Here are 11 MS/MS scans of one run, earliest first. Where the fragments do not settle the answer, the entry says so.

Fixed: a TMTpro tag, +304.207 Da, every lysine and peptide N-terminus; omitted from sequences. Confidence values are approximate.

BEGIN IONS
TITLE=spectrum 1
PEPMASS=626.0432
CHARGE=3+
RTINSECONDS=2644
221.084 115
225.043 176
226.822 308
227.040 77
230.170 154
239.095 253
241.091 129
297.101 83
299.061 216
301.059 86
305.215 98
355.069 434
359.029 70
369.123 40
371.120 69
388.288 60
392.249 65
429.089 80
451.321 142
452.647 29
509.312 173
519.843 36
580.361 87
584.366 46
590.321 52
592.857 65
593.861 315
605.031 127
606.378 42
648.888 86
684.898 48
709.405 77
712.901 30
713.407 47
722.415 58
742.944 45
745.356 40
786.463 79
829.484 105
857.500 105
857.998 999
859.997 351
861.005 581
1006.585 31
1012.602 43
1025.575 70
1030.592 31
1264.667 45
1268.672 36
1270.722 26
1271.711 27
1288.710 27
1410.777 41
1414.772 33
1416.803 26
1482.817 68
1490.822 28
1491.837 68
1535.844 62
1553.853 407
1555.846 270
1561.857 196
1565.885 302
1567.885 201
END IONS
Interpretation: STLKEEEK
How sure: good, 90%
Competing matches: none found
Backbone bonds with an ion: 6 of 7
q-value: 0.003
Ions assigned:
y1	451.321
y2	580.361
y3	709.405
y7++	742.944
b1	392.249
b3	606.378
b4++	519.843
b5++	584.366
b6++	648.888
b7++	713.407
intact tag	305.215

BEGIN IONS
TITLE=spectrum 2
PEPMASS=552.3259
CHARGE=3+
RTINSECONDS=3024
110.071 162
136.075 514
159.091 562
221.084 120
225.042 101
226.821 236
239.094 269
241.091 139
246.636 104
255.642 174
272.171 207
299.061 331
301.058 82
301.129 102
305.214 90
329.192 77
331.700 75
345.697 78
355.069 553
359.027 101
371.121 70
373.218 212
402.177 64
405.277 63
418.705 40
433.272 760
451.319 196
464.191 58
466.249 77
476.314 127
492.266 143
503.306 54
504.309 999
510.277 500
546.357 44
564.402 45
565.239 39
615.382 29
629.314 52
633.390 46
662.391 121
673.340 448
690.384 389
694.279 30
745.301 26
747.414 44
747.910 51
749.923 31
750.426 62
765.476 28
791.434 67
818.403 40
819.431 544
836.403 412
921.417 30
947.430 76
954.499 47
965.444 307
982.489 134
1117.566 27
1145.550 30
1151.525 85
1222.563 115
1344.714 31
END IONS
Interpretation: QLSQEGGSLK
How sure: good, 90%
Competing matches: none found
Backbone bonds with an ion: 6 of 9
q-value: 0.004
Ions assigned:
y1	451.319
y2	564.402
y5	765.476
b1	433.272
b2	546.357
b3	633.390
b3-H2O	615.382
a1	405.277
intact tag	305.214

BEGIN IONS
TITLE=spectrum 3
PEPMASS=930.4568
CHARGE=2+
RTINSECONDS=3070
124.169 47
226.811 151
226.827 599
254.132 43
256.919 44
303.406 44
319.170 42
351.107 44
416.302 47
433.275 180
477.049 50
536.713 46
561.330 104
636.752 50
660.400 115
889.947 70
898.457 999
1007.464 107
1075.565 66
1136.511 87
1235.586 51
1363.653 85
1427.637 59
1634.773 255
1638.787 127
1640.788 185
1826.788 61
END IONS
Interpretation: QQVEGASAMGQM[Oxidation]FR
How sure: tentative, 55%
Competing matches: QQVEGASAM[Oxidation]GQMFR [speculative, 35%]
The site of the modification is ambiguous.
Ions assigned (top candidate):
y13	1427.637
b1	433.275
b2	561.330
b3	660.400
b8	1075.565
y10-CH4SO	1007.464
y11-CH4SO	1136.511
y12-CH4SO	1235.586
prec-CH4SO++	898.457

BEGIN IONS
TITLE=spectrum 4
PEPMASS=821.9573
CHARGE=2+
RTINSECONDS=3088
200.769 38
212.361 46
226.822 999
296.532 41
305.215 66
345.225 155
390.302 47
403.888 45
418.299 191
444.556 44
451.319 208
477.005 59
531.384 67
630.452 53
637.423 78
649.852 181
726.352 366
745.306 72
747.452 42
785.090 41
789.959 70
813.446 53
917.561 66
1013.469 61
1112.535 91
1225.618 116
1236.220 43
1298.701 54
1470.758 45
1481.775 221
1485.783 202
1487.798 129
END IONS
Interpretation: IIVATDHEDVAR
How sure: good, 90%
Competing matches: none found
Backbone bonds with an ion: 5 of 11
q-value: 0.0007
Ions assigned:
y3	345.225
y6	726.352
y9	1013.469
y10	1112.535
y11	1225.618
b1	418.299
b2	531.384
b3	630.452
b6	917.561
b9	1298.701
b9++	649.852
a1	390.302
prec-NH3++	813.446
intact tag	305.215

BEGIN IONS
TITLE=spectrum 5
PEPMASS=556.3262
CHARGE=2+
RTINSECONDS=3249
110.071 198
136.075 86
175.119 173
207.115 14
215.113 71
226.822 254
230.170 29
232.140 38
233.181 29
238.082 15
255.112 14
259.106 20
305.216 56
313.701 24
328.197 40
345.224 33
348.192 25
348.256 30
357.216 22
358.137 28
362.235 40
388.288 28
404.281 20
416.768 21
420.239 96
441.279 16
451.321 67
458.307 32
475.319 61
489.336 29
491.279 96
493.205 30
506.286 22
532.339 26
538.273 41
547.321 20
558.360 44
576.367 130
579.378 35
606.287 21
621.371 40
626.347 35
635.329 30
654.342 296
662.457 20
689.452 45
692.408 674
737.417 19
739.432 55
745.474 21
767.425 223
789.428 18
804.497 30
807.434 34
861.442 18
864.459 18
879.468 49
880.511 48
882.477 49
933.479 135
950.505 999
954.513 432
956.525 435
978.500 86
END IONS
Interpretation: DAYLIGR
How sure: firm, 99%
Competing matches: none found
Backbone bonds with an ion: 6 of 6
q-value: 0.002
Ions assigned:
y1	175.119
y2	232.140
y3	345.224
y4	458.307
y5	621.371
y6	692.408
b1	420.239
b2	491.279
b3	654.342
b4	767.425
b5	880.511
y2-NH3	215.113
y3-NH3	328.197
y4-NH3	441.279
a3	626.347
a4	739.432
prec-H2O++	547.321
AYL internal	348.192
Imm-Y	136.075
intact tag	305.216

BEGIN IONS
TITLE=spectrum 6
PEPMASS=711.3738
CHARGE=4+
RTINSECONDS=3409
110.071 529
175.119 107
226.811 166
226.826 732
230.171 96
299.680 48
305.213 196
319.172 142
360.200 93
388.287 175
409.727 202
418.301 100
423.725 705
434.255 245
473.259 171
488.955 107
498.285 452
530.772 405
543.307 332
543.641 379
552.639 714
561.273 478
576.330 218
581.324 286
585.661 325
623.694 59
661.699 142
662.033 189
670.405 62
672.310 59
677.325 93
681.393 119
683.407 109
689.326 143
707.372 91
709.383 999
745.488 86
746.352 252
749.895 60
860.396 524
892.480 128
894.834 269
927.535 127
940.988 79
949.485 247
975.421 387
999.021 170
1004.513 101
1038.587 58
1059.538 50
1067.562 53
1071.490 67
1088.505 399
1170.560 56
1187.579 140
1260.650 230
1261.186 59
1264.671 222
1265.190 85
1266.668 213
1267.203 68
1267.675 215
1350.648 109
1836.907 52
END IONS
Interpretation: EFQHVDKYVLDNGQGGSGQR
How sure: firm, 99%
Competing matches: none found
Backbone bonds with an ion: 16 of 19
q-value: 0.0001
Ions assigned:
y1	175.119
y3	360.200
y6	561.273
y7	689.326
y8	746.352
y9	860.396
y10	975.421
y11	1088.505
y12	1187.579
y13	1350.648
y15++	949.485
y16++	999.021
b1	434.255
b2	581.324
b3	709.383
b4++	423.725
b5++	473.259
b6++	530.772
b7+++	498.285
b8+++	552.639
b9+++	585.661
b11+++	661.699
y7-NH3	672.310
y11-NH3	1071.490
a3	681.393
Imm-H	110.071
intact tag	305.213
b11+++ 13C	662.033

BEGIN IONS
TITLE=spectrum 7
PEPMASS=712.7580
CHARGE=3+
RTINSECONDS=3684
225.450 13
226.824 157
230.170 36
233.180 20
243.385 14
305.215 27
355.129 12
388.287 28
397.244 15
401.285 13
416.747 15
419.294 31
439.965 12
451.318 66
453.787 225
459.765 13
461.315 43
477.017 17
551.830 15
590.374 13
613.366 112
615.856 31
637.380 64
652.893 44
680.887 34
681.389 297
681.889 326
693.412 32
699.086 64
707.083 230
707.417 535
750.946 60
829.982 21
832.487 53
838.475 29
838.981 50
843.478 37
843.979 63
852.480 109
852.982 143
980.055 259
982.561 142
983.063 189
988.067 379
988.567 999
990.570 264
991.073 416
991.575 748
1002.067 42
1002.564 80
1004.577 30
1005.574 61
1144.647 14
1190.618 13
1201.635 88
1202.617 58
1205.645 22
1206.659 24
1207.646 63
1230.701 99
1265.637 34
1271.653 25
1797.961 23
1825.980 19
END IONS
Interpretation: RLEEGLVELRGEK
How sure: good, 90%
Competing matches: none found
Backbone bonds with an ion: 6 of 12
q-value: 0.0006
Ions assigned:
y1	451.318
y3	637.380
y4++	397.244
y5++	453.787
y9++	652.893
y12++	838.475
b1	461.315
b4	832.487
b4++	416.747
b8	1230.701
b8++	615.856
b12++	843.478
y12-NH3++	829.982
prec-NH3+++	707.083
intact tag	305.215
prec-NH3+++ 13C	707.417
y12++ 13C	838.981
b12++ 13C	843.979

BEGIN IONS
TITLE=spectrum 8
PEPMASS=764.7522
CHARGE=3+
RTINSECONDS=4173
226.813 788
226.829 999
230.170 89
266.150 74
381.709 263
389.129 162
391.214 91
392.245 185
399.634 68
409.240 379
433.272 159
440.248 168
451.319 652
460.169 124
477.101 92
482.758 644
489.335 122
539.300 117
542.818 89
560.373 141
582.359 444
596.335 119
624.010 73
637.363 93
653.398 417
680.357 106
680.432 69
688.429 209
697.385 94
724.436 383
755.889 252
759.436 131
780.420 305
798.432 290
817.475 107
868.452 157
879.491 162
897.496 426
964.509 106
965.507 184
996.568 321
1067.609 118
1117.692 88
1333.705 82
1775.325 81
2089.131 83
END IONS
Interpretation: QYTTVVADTGDIAAMK
How sure: firm, 99%
Competing matches: none found
Backbone bonds with an ion: 11 of 15
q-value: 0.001
Ions assigned:
y1	451.319
y2	582.359
y3	653.398
y4	724.436
b1	433.272
b2	596.335
b3	697.385
b4	798.432
b5	897.496
b6	996.568
b7	1067.609
b3-NH3	680.357
b4-H2O	780.420
b5-H2O	879.491
DTGD internal	389.129
Apparently also in the isolation window: LAAQEM[Oxidation]LAAYAG [z=2] - b2 489.335, b3 560.373, b4 688.429, b5 817.475, b6 964.509

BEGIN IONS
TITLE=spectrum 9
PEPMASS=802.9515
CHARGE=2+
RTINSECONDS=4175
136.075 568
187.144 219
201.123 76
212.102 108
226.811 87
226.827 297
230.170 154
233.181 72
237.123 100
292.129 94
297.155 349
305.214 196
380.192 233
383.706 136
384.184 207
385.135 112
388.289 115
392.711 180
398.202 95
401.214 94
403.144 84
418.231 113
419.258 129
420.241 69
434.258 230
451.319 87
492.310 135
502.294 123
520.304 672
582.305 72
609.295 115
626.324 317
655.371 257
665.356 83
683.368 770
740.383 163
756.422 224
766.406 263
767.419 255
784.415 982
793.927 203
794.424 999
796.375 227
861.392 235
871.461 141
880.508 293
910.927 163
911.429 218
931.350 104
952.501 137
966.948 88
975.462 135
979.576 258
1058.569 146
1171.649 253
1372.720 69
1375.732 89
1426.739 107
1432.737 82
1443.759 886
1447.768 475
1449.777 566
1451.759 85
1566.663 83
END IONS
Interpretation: ELGYLVPQPER
How sure: firm, 99%
Competing matches: none found
Backbone bonds with an ion: 6 of 10
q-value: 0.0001
Ions assigned:
y3	401.214
y5	626.324
y9	1058.569
y10	1171.649
b1	434.258
b4	767.419
b5	880.508
b6	979.576
y3-NH3	384.184
y5-NH3	609.295
Imm-Y	136.075
intact tag	305.214

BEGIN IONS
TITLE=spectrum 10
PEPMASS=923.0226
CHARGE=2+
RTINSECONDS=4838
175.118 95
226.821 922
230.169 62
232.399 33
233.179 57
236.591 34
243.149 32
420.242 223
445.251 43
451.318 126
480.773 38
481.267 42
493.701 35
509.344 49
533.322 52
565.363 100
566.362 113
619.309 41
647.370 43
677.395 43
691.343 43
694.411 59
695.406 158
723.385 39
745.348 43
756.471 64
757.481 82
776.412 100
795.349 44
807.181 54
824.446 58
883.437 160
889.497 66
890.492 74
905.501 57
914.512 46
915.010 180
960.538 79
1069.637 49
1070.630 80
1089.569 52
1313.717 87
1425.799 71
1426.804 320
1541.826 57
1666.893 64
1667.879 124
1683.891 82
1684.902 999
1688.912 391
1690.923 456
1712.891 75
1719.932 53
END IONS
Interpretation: DLNELAEQNLILR
How sure: good, 90%
Competing matches: none found
Backbone bonds with an ion: 8 of 12
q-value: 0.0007
Ions assigned:
y1	175.118
y6	756.471
y9	1069.637
y12	1425.799
b1	420.242
b2	533.322
b3	647.370
b4	776.412
b5	889.497
b6	960.538
b7	1089.569
prec-NH3++	914.512
b5 13C	890.492

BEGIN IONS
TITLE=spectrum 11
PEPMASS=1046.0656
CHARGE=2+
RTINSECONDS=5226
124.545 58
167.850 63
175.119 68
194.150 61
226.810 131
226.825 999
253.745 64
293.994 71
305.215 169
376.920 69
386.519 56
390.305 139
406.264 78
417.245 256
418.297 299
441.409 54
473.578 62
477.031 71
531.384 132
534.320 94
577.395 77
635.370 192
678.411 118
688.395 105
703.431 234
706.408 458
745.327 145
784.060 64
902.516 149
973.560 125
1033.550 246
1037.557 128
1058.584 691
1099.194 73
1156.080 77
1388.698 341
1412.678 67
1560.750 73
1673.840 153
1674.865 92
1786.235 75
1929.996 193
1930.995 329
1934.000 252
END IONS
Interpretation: LLGDNTDGVGLLSDLER
How sure: good, 90%
Competing matches: none found
Backbone bonds with an ion: 6 of 16
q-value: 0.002
Ions assigned:
y1	175.119
y3	417.245
y10	1058.584
y13	1388.698
y15	1560.750
y16	1673.840
b1	418.297
b2	531.384
b4	703.431
b7	1033.550
a1	390.305
prec-NH3++	1037.557
intact tag	305.215

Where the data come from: Proteolysis was carried out with trypsin. The mass spectrometer was Orbitrap Fusion Lumos.